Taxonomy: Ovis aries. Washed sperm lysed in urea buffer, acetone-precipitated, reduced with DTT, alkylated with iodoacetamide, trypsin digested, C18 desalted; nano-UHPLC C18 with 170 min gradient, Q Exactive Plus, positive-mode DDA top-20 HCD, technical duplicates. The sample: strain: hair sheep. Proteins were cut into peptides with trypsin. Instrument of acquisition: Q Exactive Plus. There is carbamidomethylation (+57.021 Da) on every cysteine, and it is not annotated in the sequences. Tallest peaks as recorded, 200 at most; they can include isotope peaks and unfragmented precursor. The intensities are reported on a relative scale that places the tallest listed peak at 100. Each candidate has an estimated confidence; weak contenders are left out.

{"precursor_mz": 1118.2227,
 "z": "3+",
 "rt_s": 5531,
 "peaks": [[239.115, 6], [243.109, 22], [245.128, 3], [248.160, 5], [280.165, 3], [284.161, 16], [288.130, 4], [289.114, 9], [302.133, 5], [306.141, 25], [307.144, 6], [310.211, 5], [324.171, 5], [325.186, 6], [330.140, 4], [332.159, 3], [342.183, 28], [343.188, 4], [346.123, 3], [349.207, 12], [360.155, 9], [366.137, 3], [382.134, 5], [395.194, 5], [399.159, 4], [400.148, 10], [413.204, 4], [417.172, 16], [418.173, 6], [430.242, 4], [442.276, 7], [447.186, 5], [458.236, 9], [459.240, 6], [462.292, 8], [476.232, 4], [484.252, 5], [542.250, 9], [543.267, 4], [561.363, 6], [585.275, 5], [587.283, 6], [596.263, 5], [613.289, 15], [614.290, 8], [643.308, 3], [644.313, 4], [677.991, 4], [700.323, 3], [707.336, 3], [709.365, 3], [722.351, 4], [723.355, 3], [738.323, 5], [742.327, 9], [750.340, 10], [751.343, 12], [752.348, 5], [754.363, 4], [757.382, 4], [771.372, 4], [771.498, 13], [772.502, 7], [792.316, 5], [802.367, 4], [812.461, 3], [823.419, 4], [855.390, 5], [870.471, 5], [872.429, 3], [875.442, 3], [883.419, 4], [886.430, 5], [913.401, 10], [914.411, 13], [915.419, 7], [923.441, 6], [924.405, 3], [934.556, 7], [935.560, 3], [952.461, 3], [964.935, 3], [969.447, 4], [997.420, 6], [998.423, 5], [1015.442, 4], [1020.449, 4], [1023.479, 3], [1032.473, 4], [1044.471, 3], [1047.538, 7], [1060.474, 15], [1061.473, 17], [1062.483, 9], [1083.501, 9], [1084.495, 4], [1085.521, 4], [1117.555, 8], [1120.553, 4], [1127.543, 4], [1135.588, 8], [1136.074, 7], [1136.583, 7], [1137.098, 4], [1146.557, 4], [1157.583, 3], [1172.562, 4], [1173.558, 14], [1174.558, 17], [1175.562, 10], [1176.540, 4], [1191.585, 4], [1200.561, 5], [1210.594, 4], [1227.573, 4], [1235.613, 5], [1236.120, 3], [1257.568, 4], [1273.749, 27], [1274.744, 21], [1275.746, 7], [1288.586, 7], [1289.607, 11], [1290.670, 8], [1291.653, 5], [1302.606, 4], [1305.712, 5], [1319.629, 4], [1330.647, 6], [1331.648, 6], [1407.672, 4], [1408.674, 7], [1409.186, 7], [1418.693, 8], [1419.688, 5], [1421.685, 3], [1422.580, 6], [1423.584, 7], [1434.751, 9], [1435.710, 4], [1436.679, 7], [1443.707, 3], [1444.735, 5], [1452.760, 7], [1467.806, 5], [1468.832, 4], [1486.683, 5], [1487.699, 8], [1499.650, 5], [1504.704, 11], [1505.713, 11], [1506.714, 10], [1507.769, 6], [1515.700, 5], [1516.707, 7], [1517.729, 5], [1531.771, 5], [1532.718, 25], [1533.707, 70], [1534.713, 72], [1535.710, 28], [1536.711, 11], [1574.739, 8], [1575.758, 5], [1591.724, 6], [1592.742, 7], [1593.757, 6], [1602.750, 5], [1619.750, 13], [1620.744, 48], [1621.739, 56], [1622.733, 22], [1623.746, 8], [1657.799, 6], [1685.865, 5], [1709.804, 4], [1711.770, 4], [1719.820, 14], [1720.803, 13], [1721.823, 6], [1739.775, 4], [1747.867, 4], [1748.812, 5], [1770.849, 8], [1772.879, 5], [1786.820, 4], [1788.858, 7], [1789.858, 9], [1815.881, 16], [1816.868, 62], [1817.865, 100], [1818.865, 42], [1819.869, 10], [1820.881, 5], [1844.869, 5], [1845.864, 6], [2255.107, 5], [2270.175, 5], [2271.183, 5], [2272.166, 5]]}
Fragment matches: y2 +TK 248.160, y3 +T 349.207, y4 +L 462.292, y5 +V 561.363, y7 +PL 771.498, y8 +Y 934.556, y11 +PEI 1273.749, y13 +GH 1467.806, y15 +SM 1685.865, y20 2270.175, y20^2 1135.588, y22^2 +AE 1235.613, b3 +MPL 342.183, b8 883.419, b10 +AE 1083.501, b13 +PLN 1407.672, y21-NH3^2 1191.585, y23-NH3^2 1291.653, b3-H2O 324.171, b3+i 343.188, y7+i 772.502, y8+i 935.560, b10+i 1084.495, y22^2+i 1236.120, y11+i 1274.744, y11+2i 1275.746, b13+i 1408.674, y20+i 2271.183
Proposed sequence: MPLPVSEEAEPLNMESMGHPEIYPLVLTTK
Posterior probability: 90%
Modifications: none | Molecular formula: C149H238N34O47S3 | Theoretical neutral mass: 3351.6441 Da | Cleavages seen: 13 of 29 | From protein: Dynein axonemal intermediate chain 3 (DNAI3, A0AC11ATL1)